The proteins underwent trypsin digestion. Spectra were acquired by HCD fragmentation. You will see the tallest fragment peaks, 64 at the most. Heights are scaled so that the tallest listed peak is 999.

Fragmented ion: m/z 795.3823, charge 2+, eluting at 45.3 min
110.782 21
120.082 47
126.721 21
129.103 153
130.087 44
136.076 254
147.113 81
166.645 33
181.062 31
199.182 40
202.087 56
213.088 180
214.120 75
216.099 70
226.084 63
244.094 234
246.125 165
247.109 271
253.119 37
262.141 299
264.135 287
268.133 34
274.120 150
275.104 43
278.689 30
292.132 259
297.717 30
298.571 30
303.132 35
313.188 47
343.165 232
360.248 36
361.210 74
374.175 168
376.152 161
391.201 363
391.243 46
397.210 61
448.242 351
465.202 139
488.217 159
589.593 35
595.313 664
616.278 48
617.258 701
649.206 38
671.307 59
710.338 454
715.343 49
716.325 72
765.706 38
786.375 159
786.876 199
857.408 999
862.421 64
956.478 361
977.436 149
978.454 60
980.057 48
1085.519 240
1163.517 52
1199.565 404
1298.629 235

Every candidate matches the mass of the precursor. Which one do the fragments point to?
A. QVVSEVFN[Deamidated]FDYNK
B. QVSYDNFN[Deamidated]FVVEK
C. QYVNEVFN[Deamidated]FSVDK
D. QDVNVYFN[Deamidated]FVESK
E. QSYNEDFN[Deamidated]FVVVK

Candidate C. Per candidate, the matched b and y ions number 1 for A, 1 for B, 13 for C, 3 for D and 2 for E.

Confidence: confident, 99%
Peak labels:
- y7, 857.408
- b5-NH3, 617.258
- y5, 595.313
- y6, 710.338
- y10, 1199.565
- b3, 391.201
- y8, 956.478
- y4, 448.242
- y2, 262.141
- a2, 264.135
- b2, 292.132
- Imm-Y, 136.076
- y9, 1085.519
- y11, 1298.629
- internal-NE, 244.094
- internal-VNE, 343.165
- parent-NH3^2, 786.876
- b3-NH3, 374.175
- b4-NH3, 488.217
- parent-H2O^2, 786.375
- y1-H2O, 129.103
- b2-H2O, 274.120
- b8-H2O, 977.436
- y1, 147.113
- internal-VN, 214.120
- y3, 361.210
- b6-NH3, 716.325
- internal-NE-CO, 216.099
- b7-H2O, 862.421
- internal-NE-H2O, 226.084
- b6-H2O, 715.343
- b5-H2O, 616.278
- Imm-F, 120.082
- y1-NH3, 130.087
- b2-NH3, 275.104